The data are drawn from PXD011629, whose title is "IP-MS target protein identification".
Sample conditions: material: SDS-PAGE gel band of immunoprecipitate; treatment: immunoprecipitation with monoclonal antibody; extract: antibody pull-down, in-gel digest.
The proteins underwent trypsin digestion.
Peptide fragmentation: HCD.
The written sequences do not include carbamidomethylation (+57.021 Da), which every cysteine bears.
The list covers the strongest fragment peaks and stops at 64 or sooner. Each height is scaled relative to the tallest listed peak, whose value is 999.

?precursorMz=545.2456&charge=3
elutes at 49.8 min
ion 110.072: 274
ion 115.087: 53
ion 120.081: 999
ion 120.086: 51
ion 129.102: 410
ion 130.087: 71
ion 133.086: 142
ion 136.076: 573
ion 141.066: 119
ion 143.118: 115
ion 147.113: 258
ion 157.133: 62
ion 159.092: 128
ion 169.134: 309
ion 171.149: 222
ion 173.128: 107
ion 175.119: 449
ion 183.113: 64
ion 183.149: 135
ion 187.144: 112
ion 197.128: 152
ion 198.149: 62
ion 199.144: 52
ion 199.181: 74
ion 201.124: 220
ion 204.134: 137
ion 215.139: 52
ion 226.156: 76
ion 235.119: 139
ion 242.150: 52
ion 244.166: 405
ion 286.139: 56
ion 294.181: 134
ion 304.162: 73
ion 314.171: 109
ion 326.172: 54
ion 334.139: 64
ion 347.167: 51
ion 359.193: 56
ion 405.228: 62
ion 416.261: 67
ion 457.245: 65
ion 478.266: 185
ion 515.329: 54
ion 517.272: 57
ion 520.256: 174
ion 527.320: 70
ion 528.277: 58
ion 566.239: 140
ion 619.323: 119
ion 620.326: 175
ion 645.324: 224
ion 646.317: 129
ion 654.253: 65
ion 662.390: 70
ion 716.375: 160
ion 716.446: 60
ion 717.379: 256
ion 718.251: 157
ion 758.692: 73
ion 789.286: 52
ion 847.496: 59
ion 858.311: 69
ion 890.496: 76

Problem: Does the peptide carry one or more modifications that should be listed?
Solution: Yes, acetylation on the N-terminus and oxidation on M1.

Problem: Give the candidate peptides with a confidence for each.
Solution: (+42.01)-M(+15.99)EHFDASLSTYFK - almost certain

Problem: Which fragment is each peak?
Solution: {"immonium H": 110.07, "immonium F": 120.08, "y1-H2O+": 129.10, "y1-NH3+": 130.09, "immonium Y": 136.08, "y1+": 147.11, "y2+": 294.18, "int FDA": 334.14, "int ASLS": 359.19, "y3+": 457.25, "y5+": 645.32, "b5-CH4SO+": 654.25, "b5+": 718.25, "b6+": 789.29, "b7-H2O+": 858.31}